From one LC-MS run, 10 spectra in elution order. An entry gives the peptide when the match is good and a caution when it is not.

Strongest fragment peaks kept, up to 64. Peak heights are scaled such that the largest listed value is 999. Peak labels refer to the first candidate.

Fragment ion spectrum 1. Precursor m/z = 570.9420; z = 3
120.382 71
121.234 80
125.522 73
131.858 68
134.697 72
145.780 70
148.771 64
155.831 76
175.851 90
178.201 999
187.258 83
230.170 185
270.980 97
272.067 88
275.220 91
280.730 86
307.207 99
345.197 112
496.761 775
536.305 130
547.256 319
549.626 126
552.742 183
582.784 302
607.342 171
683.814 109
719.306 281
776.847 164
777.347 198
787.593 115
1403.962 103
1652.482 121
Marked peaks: y7++ (496.761), b3 (547.256), y9++ (582.784), b5 (719.306), cleaved tag (230.170), b9++ (552.742), y3 (607.342), y2 (536.305), b1 (345.197), y11++ (683.814)
Peptide call: [+229.1629]-DSDGDGRGDAC[+57.0215]K[+229.1629]
Est. probability: 90%
From protein: Thrombospondin-1 (Thbs1, P35441)
Protein positions: 920-931

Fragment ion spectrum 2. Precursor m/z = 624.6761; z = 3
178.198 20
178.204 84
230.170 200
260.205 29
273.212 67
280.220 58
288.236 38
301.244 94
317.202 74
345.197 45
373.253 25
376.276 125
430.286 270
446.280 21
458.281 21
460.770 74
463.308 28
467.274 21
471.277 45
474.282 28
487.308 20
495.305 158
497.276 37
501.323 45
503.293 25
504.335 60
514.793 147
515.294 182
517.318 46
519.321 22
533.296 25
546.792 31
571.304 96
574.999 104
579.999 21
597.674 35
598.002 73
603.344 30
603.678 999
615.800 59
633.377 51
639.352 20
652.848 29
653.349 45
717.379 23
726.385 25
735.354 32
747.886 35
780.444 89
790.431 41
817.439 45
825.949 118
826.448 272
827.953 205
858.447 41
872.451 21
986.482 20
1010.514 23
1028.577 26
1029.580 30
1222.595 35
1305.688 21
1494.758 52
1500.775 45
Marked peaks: cleaved tag (230.170), y1 (376.276), y4 (780.444), y2 (504.335), y3 (633.377), b5++ (546.792), precursor-CH4SO+++ (603.344), b5-CH4SO iso1 (1029.580), b5-CH4SO (1028.577), y2-NH3 (487.308)
Peptide call: [+229.1629]-K[+229.1629]M[+15.9949]ENDFEQK[+229.1629]
Est. probability: 90%
From protein: Protein diaphanous homolog 1 (Diaph1, O08808)
Protein positions: 495-503

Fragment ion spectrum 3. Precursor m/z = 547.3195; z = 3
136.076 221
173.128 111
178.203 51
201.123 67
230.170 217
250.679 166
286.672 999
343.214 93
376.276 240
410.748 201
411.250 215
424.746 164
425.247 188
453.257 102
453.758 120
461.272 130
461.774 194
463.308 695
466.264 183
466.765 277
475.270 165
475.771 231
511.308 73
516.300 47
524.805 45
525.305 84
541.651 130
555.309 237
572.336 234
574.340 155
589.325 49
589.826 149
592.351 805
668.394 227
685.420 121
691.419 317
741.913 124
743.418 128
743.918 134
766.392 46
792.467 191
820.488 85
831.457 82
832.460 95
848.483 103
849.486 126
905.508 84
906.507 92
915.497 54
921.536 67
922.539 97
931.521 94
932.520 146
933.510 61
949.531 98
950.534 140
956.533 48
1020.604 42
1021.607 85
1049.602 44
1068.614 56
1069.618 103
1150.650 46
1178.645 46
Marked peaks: b3++ (286.672), y3 (592.351), y2 (463.308), y4 (691.419), y1 (376.276), b3-NH3 (555.309), b3 (572.336), b4-NH3 (668.394), Y immonium (136.076), cleaved tag (230.170), y5 (792.467), b6-H2O++ (466.264), b6++ (475.270), b5++ (424.746), y3-H2O (574.340), b4 (685.420), int(TV-CO) (173.128), b5 (848.483), b6 (949.531), b6-H2O (931.521), b4++ (343.214), a5 (820.488), b5-NH3 (831.457), a6 (921.536), int(TV) (201.123), y7 (1068.614), b8++ (589.325), b7++ (524.805)
Peptide call: [+229.1629]-RADLYTVESK[+229.1629]
Est. probability: 99%
From protein: Omega-amidase NIT2 (Nit2, Q9JHW2)
Protein positions: 265-274

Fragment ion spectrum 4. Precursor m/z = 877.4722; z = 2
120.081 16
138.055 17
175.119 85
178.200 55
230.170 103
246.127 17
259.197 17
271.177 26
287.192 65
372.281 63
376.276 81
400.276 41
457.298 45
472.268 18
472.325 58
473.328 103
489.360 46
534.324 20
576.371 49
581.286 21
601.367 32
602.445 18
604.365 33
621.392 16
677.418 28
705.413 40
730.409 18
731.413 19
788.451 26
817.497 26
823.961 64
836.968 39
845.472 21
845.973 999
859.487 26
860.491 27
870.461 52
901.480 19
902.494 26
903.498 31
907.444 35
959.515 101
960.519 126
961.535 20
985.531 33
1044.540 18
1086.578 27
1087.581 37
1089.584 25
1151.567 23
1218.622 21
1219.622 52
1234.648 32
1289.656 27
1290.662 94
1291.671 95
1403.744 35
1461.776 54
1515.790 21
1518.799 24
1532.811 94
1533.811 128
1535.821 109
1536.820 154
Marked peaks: cleaved tag (230.170), y12-CH4SO iso1 (1291.671), y12-CH4SO (1290.662), y1 (175.119), b1 (287.192), a2 (372.281), y4 (472.325), a4 (576.371), b3 (457.298), b2 (400.276), b5 (705.413), y13-CH4SO (1403.744), b4 (604.365), y9-CH4SO (985.531), y5 (601.367), a5 (677.418), b7-CH4SO iso1 (860.491), b11-CH4SO (1289.656), y10-CH4SO (1086.578), b7-CH4SO (859.487), y8 (902.494), y2-NH3 (271.177), b6-CH4SO (788.451), b9-CH4SO (1089.584), precursor-CH4SO++ (845.472), b10-CH4SO (1218.622), y6 (730.409), a1 (259.197), F immonium (120.081)
Peptide call: [+229.1629]-GLGFTM[+15.9949]ATEEAIIR
Est. probability: 90%
From protein: Major vault protein (Mvp, Q3THX5)
Protein positions: 5-18

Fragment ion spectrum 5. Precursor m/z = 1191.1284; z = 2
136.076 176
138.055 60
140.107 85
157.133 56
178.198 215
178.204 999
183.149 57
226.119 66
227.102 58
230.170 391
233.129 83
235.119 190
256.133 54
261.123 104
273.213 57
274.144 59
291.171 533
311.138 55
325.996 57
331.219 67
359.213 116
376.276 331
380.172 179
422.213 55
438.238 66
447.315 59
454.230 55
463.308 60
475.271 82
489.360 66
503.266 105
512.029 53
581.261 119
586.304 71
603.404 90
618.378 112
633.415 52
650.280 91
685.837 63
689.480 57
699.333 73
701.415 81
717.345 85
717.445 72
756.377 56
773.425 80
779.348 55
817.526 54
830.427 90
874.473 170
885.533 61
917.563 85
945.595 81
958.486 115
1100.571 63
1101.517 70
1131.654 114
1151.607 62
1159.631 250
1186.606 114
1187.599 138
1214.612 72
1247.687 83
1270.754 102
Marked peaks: cleaved tag (230.170), y1 (376.276), y14++ (874.473), b9-CH4SO iso1 (1187.599), b1 (359.213), b7-CH4SO (958.486), y9 (1131.654), b9-CH4SO (1186.606), b3 (503.266), b6-CH4SO (830.427), y4 (603.404), y7 (917.563), b5-CH4SO (717.345), a3 (475.271), y5 (717.445), a1 (331.219), y2 (489.360)
Peptide call: [+229.1629]-EGSMM[+15.9949]LQIDVDTVNGGLK[+229.1629]
Est. probability: 70%
Close rivals: [+229.1629]-EGSM[+15.9949]MLQIDVDTVNGGLK[+229.1629] 25%
From protein: Methanethiol oxidase (Selenbp1, P17563)
Protein positions: 420-437

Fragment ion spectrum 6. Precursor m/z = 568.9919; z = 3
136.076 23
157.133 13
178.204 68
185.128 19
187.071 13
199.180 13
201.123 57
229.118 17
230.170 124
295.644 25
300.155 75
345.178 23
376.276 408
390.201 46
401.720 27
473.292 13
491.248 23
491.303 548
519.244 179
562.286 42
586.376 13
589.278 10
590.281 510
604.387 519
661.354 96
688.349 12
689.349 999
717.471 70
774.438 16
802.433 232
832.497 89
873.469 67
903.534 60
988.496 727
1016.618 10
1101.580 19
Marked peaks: b4 (689.349), b7 (988.496), y2 (491.303), y3 (604.387), b3 (590.281), y1 (376.276), b5 (802.433), b2 (519.244), cleaved tag (230.170), a4 (661.354), y5 (832.497), int(EAV) (300.155), y4 (717.471), b6 (873.469), y6 (903.534), int(DI-CO) (201.123), b1 (390.201), a3 (562.286), a2 (491.248), int(IA) (185.128), b8 (1101.580), int(DI) (229.118), a5 (774.438), int(IA-CO) (157.133), int(AD) (187.071), y2-H2O (473.292), y3-H2O (586.376), y7 (1016.618)
Peptide call: [+229.1629]-C[+57.0215]EAVIADILDK[+229.1629]
Est. probability: 99%
From protein: Peroxisomal multifunctional enzyme type 2 (Hsd17b4, P51660)
Protein positions: 424-434

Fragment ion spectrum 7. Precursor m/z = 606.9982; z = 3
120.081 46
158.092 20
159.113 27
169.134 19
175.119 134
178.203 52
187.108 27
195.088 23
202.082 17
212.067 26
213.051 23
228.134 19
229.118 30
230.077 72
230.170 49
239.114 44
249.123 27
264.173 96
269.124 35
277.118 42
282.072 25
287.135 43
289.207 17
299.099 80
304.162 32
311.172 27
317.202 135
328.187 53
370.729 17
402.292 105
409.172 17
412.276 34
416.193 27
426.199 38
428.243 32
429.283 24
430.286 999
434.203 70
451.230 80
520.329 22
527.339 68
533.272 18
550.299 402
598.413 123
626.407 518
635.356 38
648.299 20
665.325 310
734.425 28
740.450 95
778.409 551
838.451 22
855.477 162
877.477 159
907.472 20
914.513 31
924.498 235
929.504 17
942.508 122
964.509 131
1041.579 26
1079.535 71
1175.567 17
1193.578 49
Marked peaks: b2 (430.286), y6 (778.409), b4 (626.407), y4 (550.299), y5 (665.325), b7-H2O (924.498), b6 (855.477), y7 (877.477), b1 (317.202), y1 (175.119), y8 (964.509), a4 (598.413), b7 (942.508), a2 (402.292), b5 (740.450), y3 (451.230), int(ND) (230.077), y9 (1079.535), y3-NH3 (434.203), b3 (527.339), int(VLD) (328.187), cleaved tag (230.170), y10 (1193.578), F immonium (120.081), y2-NH3 (287.135), int(FE) (277.118), int(PVND) (426.199), b2-H2O (412.276), y2 (304.162), a7 (914.513), int(LD) (229.118), int(FE-CO) (249.123), int(SV-CO) (159.113), int(PVN) (311.172), int(SV) (187.108), b8 (1041.579), b6-NH3 (838.451), y5-NH3 (648.299), y1-NH3 (158.092), y4-NH3 (533.272), int(ND-CO) (202.082), y10-H2O (1175.567), a1 (289.207)
Peptide call: [+229.1629]-SLPVNDSVLDVFER
Est. probability: 99%
From protein: Complement component C8 gamma chain (C8g, Q8VCG4)
Protein positions: 154-167

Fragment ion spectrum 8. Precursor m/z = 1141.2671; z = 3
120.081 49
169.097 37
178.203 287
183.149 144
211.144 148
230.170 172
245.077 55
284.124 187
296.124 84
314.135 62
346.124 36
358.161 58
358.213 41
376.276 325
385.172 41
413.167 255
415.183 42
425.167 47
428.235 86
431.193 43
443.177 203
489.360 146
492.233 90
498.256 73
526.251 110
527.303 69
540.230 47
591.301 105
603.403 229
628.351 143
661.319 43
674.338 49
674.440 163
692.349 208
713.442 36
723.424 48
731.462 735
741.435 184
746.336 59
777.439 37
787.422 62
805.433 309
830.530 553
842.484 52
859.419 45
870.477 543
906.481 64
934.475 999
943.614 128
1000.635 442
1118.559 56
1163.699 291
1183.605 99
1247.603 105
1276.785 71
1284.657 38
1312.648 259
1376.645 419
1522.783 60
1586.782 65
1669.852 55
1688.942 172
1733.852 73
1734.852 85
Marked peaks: b6 (934.475), y5 (731.462), y6 (830.530), b6-CH4SO (870.477), y8 (1000.635), b10 (1376.645), y1 (376.276), b5 (805.433), y9 (1163.699), b10-CH4SO (1312.648), int(PADE) (413.167), y3 (603.403), b4 (692.349), int(EPSE) (443.177), int(PAD) (284.124), b5-CH4SO (741.435), y14 (1688.942), cleaved tag (230.170), y4 (674.440), int(PL) (211.144), y2 (489.360), int(PL-CO) (183.149), b4-CH4SO (628.351), y7 (943.614), int(PADEL) (526.251), b3 (591.301), b9 (1247.603), b9-CH4SO (1183.605), b2 (492.233), b2-CH4SO (428.235), b13 iso1 (1734.852), int(EPS-H2O) (296.124), b13 (1733.852), y10 (1276.785), b3-CH4SO (527.303), b12 (1586.782), a6 (906.481), int(EPS) (314.135), b5-H2O (787.422), b12-CH4SO (1522.783), int(DEL) (358.161), b8 (1118.559), int(DE) (245.077), b13-CH4SO (1669.852), b4-H2O (674.338), F immonium (120.081), int(PSEEP) (540.230), int(FPAD) (431.193), int(PLF) (358.213), int(PA) (169.097), a5 (777.439), int(SEE) (346.124)
Peptide call: [+229.1629]-M[+15.9949]DVTIEPSEEPLFPADELYGIVGANLK[+229.1629]
Est. probability: 99%
From protein: Methylcrotonoyl-CoA carboxylase beta chain, mitochondrial (Mccc2, Q3ULD5)
Protein positions: 300-326

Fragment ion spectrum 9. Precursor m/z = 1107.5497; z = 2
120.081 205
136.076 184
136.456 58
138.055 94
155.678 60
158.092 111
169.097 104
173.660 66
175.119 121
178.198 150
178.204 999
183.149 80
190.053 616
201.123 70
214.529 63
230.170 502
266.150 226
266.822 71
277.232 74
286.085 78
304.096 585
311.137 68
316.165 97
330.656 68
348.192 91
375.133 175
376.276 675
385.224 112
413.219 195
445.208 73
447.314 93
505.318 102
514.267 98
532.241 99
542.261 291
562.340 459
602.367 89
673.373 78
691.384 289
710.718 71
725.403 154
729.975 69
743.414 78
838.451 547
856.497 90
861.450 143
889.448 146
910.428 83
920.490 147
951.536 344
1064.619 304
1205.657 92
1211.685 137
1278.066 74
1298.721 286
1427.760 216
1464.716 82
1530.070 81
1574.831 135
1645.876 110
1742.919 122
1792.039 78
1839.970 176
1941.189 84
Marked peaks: y1 (376.276), b1 (190.053), b2 (304.096), y5 (838.451), cleaved tag (230.170), y3 (562.340), y6 (951.536), y7 (1064.619), int(PPAFE) (542.261), y4 (691.384), y9 (1298.721), int(APP) (266.150), y10 (1427.760), F immonium (120.081), int(PPAF) (413.219), y14 (1839.970), b3 (375.133), y14++ (920.490), y8 (1211.685), y11 (1574.831), y13 (1742.919), y12 (1645.876), int(AP) (169.097), y2 (505.318), int(PAFES) (532.241), int(PAF) (316.165), int(SFL) (348.192), b2-H2O (286.085), y4-H2O (673.373), int(PAFE) (445.208), b3-CH4SO (311.137)
Peptide call: [+42.0106]-M[+15.9949]NAPPAFESFLLFEGEK[+229.1629]
Est. probability: 99%
From protein: DNA-directed RNA polymerase II subunit RPB11 (Polr2j, O08740)
Protein positions: 1-17

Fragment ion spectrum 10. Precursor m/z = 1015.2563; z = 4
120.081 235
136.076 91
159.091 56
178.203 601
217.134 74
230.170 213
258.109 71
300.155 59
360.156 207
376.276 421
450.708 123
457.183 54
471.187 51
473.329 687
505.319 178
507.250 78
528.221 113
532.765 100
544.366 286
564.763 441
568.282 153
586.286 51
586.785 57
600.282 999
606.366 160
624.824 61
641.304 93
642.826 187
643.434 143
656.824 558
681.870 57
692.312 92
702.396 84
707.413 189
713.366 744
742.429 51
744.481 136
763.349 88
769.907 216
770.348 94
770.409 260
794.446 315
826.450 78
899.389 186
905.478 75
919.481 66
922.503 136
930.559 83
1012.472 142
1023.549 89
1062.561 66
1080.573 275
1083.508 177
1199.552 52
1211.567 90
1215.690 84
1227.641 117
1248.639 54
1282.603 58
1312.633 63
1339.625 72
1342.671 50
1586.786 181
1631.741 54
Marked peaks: b9++ (600.282), b11++ (713.366), b10++ (656.824), b8++ (564.763), y1 (376.276), y5 (794.446), y8 (1080.573), b12++ iso1 (770.409), F immonium (120.081), b12++ (769.907), cleaved tag (230.170), int(PFD) (360.156), y4 (707.413), y12 (1586.786), y2 (505.319), y3 (606.366), y6 (922.503), b6++ (450.708), y9 (1227.641), b4 (692.312), y7 (1023.549), b5 (763.349), b7++ (507.250), b13++ (826.450), y6-NH3 (905.478), int(GEA) (258.109), y8-H2O (1062.561), b15++ (919.481), b10 (1312.633), int(LDA) (300.155), b10-CH4SO (1248.639), b9 (1199.552), y10 (1342.671)
Peptide call: [+229.1629]-AM[+15.9949]EDAHLDAILILGEAFASEEPFDFGTQSTTEK[+229.1629]
Est. probability: 99%
From protein: Atypical kinase COQ8A, mitochondrial (Coq8a, Q60936)
Protein positions: 551-583

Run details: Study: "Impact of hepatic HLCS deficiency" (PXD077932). Species sampled: Mus musculus. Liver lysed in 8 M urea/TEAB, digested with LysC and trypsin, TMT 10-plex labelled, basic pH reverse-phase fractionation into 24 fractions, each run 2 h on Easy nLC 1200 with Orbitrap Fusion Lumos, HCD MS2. Recorded for this sample: run type: fraction series; material: liver; genotype: Hlcs floxed; time: 24 h fasted; tmt mix: eGFP-injected control and iCre-injected Hlcs liver knockout; fraction: 2. Enzyme used for proteolysis: trypsin. For these measurements the instrument was Orbitrap Fusion Lumos and fragmentation was done by HCD.